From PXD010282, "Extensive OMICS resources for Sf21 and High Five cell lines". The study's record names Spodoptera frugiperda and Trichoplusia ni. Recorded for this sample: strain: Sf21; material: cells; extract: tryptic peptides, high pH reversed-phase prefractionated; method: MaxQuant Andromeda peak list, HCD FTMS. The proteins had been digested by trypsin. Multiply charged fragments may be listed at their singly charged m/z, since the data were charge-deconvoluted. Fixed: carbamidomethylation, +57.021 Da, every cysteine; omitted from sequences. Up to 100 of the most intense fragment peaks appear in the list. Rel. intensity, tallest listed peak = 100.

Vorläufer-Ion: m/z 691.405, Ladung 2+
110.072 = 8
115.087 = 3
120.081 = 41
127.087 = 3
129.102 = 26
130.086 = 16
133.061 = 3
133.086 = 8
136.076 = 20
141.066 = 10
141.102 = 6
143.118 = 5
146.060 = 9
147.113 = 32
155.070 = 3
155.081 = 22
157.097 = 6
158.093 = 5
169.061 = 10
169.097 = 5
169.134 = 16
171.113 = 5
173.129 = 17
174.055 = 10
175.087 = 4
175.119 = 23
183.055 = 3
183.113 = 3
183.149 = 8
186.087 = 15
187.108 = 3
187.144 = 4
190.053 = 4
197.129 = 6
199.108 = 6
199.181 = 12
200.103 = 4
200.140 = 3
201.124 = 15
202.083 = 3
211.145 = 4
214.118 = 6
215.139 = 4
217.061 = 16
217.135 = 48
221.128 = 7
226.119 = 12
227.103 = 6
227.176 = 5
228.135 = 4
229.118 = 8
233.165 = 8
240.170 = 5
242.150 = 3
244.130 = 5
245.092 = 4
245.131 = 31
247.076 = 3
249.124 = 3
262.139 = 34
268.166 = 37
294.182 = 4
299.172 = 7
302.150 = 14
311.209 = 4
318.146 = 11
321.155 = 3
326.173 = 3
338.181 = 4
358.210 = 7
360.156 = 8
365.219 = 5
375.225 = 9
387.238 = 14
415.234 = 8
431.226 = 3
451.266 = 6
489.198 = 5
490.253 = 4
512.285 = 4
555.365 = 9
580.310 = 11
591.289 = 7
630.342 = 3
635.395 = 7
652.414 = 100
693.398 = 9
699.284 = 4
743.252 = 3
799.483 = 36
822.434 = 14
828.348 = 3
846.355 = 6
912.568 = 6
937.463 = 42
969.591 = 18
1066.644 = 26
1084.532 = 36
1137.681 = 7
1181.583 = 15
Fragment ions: {"175.119": "y1", "555.365": "y5", "652.414": "y6", "799.483": "y7", "912.568": "y8", "969.591": "y9", "1066.644": "y10", "1137.681": "y11", "245.131": "b2", "158.093": "y1-NH3", "635.395": "y6-NH3", "217.135": "a2", "226.119": "APG internal", "268.166": "PGL internal", "365.219": "PPAV internal", "415.234": "PGLF internal", "512.285": "PGLFP internal", "120.081": "immonium F"}
Top candidate: LMAPGLFPPAVIR [firm]
Formula: C66H108N16O14S
Explained intensity: 37%
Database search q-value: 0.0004
Measured neutral mass: 1380.795 Da